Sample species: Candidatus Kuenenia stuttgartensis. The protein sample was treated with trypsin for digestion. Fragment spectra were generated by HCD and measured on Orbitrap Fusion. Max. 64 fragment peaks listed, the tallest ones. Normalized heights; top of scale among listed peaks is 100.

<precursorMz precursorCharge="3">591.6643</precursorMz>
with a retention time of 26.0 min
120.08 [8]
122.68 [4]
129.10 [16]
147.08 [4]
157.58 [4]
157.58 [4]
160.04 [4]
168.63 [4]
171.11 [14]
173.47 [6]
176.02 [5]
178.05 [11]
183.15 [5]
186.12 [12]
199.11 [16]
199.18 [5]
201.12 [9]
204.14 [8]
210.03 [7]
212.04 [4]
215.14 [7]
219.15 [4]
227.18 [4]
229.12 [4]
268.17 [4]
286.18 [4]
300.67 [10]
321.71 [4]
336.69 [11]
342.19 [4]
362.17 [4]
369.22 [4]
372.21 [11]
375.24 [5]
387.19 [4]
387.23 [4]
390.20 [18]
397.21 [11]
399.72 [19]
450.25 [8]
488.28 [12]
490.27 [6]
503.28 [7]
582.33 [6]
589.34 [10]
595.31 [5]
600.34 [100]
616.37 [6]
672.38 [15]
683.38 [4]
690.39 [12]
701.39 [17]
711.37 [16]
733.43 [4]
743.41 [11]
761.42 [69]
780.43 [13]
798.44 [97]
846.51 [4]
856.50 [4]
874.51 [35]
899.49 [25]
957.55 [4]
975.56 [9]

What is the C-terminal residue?
That is lysine (K).

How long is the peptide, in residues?
Residue count: 17.

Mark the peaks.
Imm-F = 120.08, y1-H2O = 129.10, LG internal = 171.11, y2-H2O = 186.12, TP internal = 199.11, VT internal = 201.12, y2 = 204.14, IT internal = 215.14, PLG internal = 268.17, TAI internal = 286.18, y6++ = 300.67, b6-H2O++ = 336.69, y7-H2O++ = 342.19, FVD internal = 362.17, TPLG internal = 369.22, b7-H2O++ = 372.21, b3 = 375.24, DVTA internal = 387.19, TAIT internal = 387.23, y4 = 390.20, TPTP internal = 397.21, y8++ = 399.72, y9++ = 450.25, b9++ = 488.28, b4 = 490.27, y5 = 503.28, y6-H2O = 582.33, b5 = 589.34, PTPLGE internal = 595.31, y6 = 600.34, b6-H2O = 672.38, y7-H2O = 683.38, b6 = 690.39, y7 = 701.39, a7 = 733.43, b7-H2O = 743.41, b7 = 761.42, y8-H2O = 780.43, y8 = 798.44, a8 = 846.51, b8-H2O = 856.50, b8 = 874.51, y9 = 899.49, b9-H2O = 957.55, b9 = 975.56

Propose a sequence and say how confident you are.
KFVDVTAITPTPLGEGK (confident, 99%)